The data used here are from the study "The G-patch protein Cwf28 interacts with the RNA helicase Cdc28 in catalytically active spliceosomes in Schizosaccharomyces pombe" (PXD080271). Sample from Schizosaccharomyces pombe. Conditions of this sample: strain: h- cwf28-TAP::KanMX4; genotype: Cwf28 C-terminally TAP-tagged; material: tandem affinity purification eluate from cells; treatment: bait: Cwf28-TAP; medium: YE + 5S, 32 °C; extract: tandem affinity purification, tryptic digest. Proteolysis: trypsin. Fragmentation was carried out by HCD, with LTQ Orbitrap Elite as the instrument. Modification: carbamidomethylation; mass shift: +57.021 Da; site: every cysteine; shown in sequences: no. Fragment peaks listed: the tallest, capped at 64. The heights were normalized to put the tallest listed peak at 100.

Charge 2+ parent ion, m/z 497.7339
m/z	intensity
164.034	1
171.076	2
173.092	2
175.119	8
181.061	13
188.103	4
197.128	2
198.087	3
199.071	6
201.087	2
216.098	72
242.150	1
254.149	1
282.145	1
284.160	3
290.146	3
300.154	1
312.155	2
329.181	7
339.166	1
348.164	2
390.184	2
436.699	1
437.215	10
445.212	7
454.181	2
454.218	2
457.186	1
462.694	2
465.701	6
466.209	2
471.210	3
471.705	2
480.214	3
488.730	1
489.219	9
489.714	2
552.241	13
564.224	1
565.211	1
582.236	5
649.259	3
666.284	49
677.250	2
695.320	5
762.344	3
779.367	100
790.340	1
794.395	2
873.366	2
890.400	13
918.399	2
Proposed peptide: SQLNDFDR
Assignment confidence: 99%
Other possibilities: none
Error: +1.7 ppm
Share of listed intensity explained: 81%
Cleavages seen: 7 of 7
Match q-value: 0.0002
Organism: Schizosaccharomyces pombe
Labelled peaks: 175.119 -> y1 | 188.103 -> a2 | 198.087 -> b2-H2O | 199.071 -> b2-NH3 | 216.098 -> b2 | 242.150 -> int(QL) | 290.146 -> y2 | 312.155 -> b3-NH3 | 329.181 -> b3 | 390.184 -> y6^2 | 437.215 -> y3 | 445.212 -> y7-H2O^2 | 454.218 -> y7^2 | 488.730 -> p-H2O^2 | 489.219 -> p-NH3^2 | 552.241 -> y4 | 649.259 -> y5-NH3 | 666.284 -> y5 | 762.344 -> y6-NH3 | 779.367 -> y6 | 890.400 -> y7-NH3
Another precursor seems to contribute: EAVIQM[+15.9949]CK, charge 2, m/z 497.74; its peaks: 201.087 -> b2 | 300.154 -> b3 | 454.181 -> y3 | 582.236 -> y4 | 695.320 -> y5